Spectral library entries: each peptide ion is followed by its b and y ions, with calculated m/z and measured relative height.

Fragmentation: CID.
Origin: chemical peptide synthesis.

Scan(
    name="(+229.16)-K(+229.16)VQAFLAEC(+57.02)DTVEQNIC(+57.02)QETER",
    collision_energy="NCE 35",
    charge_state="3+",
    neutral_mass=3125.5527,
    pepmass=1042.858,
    ms2=[(304.16,2.0,"y2"),(343.75,2.0,"b2^2"),(405.21,11.0,"y3"),(407.78,7.0,"b3^2"),(443.30,8.0,"b4^2"),(468.22,2.0,"y7^2"),(516.83,16.0,"b5^2"),(525.24,2.0,"y8^2"),(534.25,14.0,"y4"),(573.38,19.0,"b6^2"),(587.43,7.0,"b1"),(608.89,17.0,"b7^2"),(662.31,15.0,"y5"),(673.42,43.0,"b8^2"),(686.50,5.0,"b2"),(703.32,2.0,"y11^2"),(753.43,13.0,"b9^2"),(753.85,20.0,"y12^2"),(810.94,88.0,"b10^2"),(814.56,7.0,"b3"),(822.34,76.0,"y6"),(861.47,57.0,"b11^2"),(885.59,7.0,"b4"),(891.38,5.0,"y14^2"),(911.00,92.0,"b12^2"),(935.43,24.0,"y7"),(955.90,3.0,"y15^2"),(975.52,100.0,"b13^2"),(991.41,5.0,"y16^2"),(1032.66,18.0,"b5"),(1049.47,16.0,"y8"),(1096.57,46.0,"b15^2"),(1121.49,1.0,"y18^2"),(1145.74,20.0,"b6"),(1153.12,85.0,"b16^2"),(1157.01,3.0,"y19^2"),(1177.53,38.0,"y9"),(1216.78,10.0,"b7"),(1233.13,24.0,"b17^2"),(1270.57,2.0,"y21^2"),(1297.16,6.0,"b18^2"),(1306.57,71.0,"y10"),(1345.82,15.0,"b8"),(1361.68,33.0,"b19^2"),(1405.64,15.0,"y11"),(1412.21,4.0,"b20^2"),(1476.73,23.0,"b21^2"),(1505.86,4.0,"b9"),(1506.69,18.0,"y12"),(1620.88,4.0,"b10"),(1621.71,12.0,"y13"),(1721.93,2.0,"b11"),(1781.74,4.0,"y14"),(1821.00,3.0,"b12"),(1910.79,5.0,"y15"),(1950.04,1.0,"b13"),(1981.82,3.0,"y16")]
)

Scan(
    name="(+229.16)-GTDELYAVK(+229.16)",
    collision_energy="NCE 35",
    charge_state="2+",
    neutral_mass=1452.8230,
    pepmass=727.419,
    ms2=[(287.19,4.0,"b1"),(376.28,45.0,"y1"),(388.24,6.0,"b2"),(475.34,25.0,"y2"),(476.29,5.0,"y6^2"),(503.27,100.0,"b3"),(546.38,31.0,"y3"),(632.31,37.0,"b4"),(709.44,34.0,"y4"),(745.39,26.0,"b5"),(822.53,24.0,"y5"),(908.46,29.0,"b6"),(951.57,72.0,"y6"),(979.49,37.0,"b7"),(1066.60,6.0,"y7"),(1078.56,30.0,"b8"),(1167.65,4.0,"y8")]
)

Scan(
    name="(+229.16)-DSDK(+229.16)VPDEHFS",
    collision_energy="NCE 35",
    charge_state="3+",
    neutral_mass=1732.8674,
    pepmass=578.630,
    ms2=[(253.12,2.0,"y2"),(345.20,2.0,"b1"),(390.18,2.0,"y3"),(452.76,2.0,"b4^2"),(502.29,20.0,"b5^2"),(519.22,9.0,"y4"),(547.26,100.0,"b3"),(550.82,5.0,"b6^2"),(594.32,3.0,"y8^2"),(608.33,80.0,"b7^2"),(672.86,59.0,"b8^2"),(695.35,2.0,"y10^2"),(731.30,3.0,"y6"),(741.39,35.0,"b9^2")]
)

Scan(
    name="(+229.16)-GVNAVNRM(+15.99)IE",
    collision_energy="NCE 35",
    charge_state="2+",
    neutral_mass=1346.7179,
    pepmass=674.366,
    ms2=[(470.78,11.1,"b7^2"),(500.30,11.1,"b3"),(600.84,33.3,"b9^2"),(784.45,77.8,"b6"),(848.43,100.0,"y7")]
)

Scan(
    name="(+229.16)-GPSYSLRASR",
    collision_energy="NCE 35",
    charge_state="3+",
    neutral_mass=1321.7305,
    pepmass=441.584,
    ms2=[(131.58,3.2,"y2^2"),(175.12,22.6,"y1"),(245.15,3.2,"y4^2"),(262.15,9.7,"y2"),(287.19,19.4,"b1"),(301.69,16.1,"y5^2"),(333.19,54.8,"y3"),(345.21,6.5,"y6^2"),(426.74,16.1,"y7^2"),(470.25,6.5,"y8^2"),(471.28,100.0,"b3"),(489.29,6.5,"y4"),(495.78,35.5,"b7^2"),(518.78,22.6,"y9^2"),(531.30,9.7,"b8^2"),(574.82,80.7,"b9^2"),(634.34,61.3,"b4"),(721.37,35.5,"b5"),(834.46,6.5,"b6")]
)

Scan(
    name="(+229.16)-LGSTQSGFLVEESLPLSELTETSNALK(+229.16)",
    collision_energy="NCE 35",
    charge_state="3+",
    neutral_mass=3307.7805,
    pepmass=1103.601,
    ms2=[(343.25,7.1,"b1"),(376.28,100.0,"y1"),(400.28,4.8,"b2"),(487.31,4.8,"b3"),(489.36,45.2,"y2"),(546.81,7.1,"y8^2"),(560.40,23.8,"y3"),(588.36,9.5,"b4"),(603.35,7.1,"y9^2"),(667.87,7.1,"y10^2"),(674.44,42.9,"y4"),(711.39,7.1,"y11^2"),(716.41,11.9,"b5"),(761.47,42.9,"y5"),(767.93,7.1,"y12^2"),(803.45,7.1,"b6"),(816.46,31.0,"y13^2"),(862.52,54.8,"y6"),(873.00,19.1,"y14^2"),(981.04,26.2,"y16^2"),(991.56,54.8,"y7"),(1007.54,40.5,"b8"),(1045.56,21.4,"y17^2"),(1092.61,28.6,"y8"),(1095.09,7.1,"y18^2"),(1120.62,28.6,"b9"),(1151.63,9.5,"y19^2"),(1205.69,19.1,"y9"),(1219.69,54.8,"b10"),(1225.17,9.5,"y20^2"),(1253.68,9.5,"y21^2"),(1297.19,7.1,"y22^2"),(1334.74,11.9,"y10"),(1348.73,28.6,"b11"),(1361.22,16.7,"y23^2"),(1411.75,81.0,"y24^2"),(1421.77,11.9,"y11"),(1455.26,9.5,"y25^2"),(1477.77,16.7,"b12"),(1483.77,4.8,"y26^2"),(1534.85,11.9,"y12"),(1564.81,14.3,"b13"),(1631.91,23.8,"y13"),(1677.89,97.6,"b14"),(1744.99,2.4,"y14"),(1832.02,4.8,"y15"),(1888.03,9.5,"b16"),(1975.06,4.8,"b17")]
)

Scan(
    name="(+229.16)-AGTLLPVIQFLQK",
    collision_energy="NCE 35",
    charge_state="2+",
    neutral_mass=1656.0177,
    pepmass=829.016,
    ms2=[(275.17,3.0,"y2"),(301.21,3.0,"b1"),(358.23,2.0,"b2"),(388.26,9.0,"y3"),(388.74,8.0,"y6^2"),(438.27,17.0,"y7^2"),(459.28,6.0,"b3"),(535.32,13.0,"y4"),(543.34,4.0,"y9^2"),(572.36,28.0,"b4"),(663.38,6.0,"y5"),(678.92,1.0,"y12^2"),(685.44,100.0,"b5"),(776.47,11.0,"y6"),(782.50,7.0,"b6"),(881.57,47.0,"b7"),(972.59,24.0,"y8"),(994.65,26.0,"b8"),(1085.67,6.0,"y9"),(1122.71,48.0,"b9"),(1198.76,4.0,"y10"),(1269.78,13.0,"b10"),(1299.80,1.0,"y11"),(1356.82,4.0,"y12"),(1382.86,17.0,"b11"),(1510.92,3.0,"b12")]
)

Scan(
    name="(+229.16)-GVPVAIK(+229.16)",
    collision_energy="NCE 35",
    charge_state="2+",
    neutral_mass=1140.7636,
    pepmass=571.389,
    ms2=[(287.19,25.0,"b1"),(376.28,19.0,"y1"),(378.76,1.0,"y5^2"),(386.26,58.0,"b2"),(489.36,9.0,"y2"),(560.40,11.0,"y3"),(582.38,4.0,"b4"),(653.42,9.0,"b5"),(659.47,3.0,"y4"),(756.52,100.0,"y5"),(766.50,7.0,"b6"),(855.59,2.0,"y6")]
)

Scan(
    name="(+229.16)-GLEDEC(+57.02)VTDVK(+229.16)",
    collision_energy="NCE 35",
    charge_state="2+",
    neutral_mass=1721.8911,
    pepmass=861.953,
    ms2=[(287.19,4.0,"b1"),(376.28,23.0,"y1"),(400.28,6.0,"b2"),(475.34,92.0,"y2"),(529.32,14.0,"b3"),(590.37,8.0,"y3"),(644.35,63.0,"b4"),(691.42,17.0,"y4"),(773.39,16.0,"b5"),(790.49,6.0,"y5"),(933.42,13.0,"b6"),(950.52,12.0,"y6"),(1032.49,12.0,"b7"),(1079.56,38.0,"y7"),(1133.53,7.0,"b8"),(1194.59,15.0,"y8"),(1248.56,100.0,"b9"),(1323.63,6.0,"y9"),(1347.63,17.0,"b10"),(1436.71,2.0,"y10")]
)